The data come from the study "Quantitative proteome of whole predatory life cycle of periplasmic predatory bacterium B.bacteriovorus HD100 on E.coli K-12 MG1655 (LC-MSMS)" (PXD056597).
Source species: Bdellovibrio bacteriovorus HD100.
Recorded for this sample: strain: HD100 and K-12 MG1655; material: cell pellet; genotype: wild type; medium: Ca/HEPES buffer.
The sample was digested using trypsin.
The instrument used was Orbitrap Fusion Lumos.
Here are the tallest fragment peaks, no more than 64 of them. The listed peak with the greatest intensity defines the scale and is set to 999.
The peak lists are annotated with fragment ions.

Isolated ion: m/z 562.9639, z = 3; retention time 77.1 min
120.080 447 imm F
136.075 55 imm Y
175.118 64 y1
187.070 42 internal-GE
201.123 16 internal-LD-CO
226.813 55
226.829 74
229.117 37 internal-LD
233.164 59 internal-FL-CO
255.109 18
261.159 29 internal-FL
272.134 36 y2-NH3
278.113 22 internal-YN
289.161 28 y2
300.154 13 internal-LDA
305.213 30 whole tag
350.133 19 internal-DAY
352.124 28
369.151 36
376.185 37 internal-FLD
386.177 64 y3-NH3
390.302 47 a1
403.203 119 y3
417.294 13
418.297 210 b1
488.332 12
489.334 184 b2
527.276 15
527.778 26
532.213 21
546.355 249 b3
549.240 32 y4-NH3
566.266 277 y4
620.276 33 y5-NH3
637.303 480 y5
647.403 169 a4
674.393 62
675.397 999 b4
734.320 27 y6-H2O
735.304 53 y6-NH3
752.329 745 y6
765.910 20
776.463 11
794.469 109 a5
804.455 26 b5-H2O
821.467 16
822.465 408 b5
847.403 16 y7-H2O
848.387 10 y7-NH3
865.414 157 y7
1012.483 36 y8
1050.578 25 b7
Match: [TMTpro]-LAGEFLDAYNNR
Confidence: firm, 99%
Next best: none in contention
Modified residues: a TMTpro tag on the N-terminus | Elemental formula: C69[13C]7H116N18[15N]2O23 | Calculated monoisotopic mass: 1685.8698 Da | Bond coverage: 11 of 11 | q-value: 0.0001 | Protein match: Small ribosomal subunit protein uS7 (rpsG, Q6MJ12) | Location: 121-132 | Measured neutral mass: 1685.870 Da | Order not fixed by the main ion series: none